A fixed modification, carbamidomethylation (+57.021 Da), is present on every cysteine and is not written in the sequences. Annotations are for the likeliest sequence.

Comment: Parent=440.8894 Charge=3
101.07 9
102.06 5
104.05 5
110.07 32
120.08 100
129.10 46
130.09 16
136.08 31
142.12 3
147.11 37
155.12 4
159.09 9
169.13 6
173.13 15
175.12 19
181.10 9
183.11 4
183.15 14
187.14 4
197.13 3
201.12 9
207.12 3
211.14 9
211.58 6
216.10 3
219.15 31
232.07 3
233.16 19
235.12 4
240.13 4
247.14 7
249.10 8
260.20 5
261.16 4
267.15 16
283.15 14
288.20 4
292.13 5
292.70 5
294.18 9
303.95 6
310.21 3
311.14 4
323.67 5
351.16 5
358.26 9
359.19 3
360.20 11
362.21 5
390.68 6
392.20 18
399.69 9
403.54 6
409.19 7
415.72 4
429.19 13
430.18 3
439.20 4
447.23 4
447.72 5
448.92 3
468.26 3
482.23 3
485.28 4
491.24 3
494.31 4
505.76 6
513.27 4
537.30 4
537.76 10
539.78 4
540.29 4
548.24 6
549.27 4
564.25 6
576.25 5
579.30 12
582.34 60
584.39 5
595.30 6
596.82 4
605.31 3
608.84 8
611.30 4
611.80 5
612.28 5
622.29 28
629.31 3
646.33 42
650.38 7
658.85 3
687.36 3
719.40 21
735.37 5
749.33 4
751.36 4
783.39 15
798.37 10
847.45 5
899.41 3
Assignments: 175.12 = y1+; 549.27 = y4+; 646.33 = y5+; 323.67 = y5++; 783.39 = y6+; 392.20 = y6++; 537.76 = y8++; 611.30 = y9++; 247.14 = b2+; 485.28 = y4-CH4SO+; 582.34 = y5-CH4SO+; 629.31 = y5-NH3+; 719.40 = y6-CH4SO+; 360.20 = y6-CH4SO++; 847.45 = y7-CH4SO+; 447.72 = y7-NH3++; 505.76 = y8-CH4SO++; 579.30 = y9-CH4SO++; 219.15 = a2+; 429.19 = internal YQH; 576.25 = internal FYQH; 101.07 = imm(Q); 104.05 = imm(M); 110.07 = imm(H); 120.08 = imm(F); 136.08 = imm(Y)
Candidate: VFYQHPNLM[Oxidation]R, very high, 99%
Molecular formula: C60H89N17O15S
Calculated monoisotopic mass: 1319.6445 Da
Precursor mass error: +1.4 ppm
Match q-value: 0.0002
Neutral mass: 1319.646 Da
Order taken from the database: Y3-Q4, N7-M9

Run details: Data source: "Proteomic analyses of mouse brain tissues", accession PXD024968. The sample material stems from Mus musculus. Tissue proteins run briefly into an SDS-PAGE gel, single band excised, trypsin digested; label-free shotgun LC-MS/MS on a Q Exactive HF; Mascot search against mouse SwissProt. The protein sample was treated with trypsin for digestion. Run on Q Exactive HF, fragmented with HCD.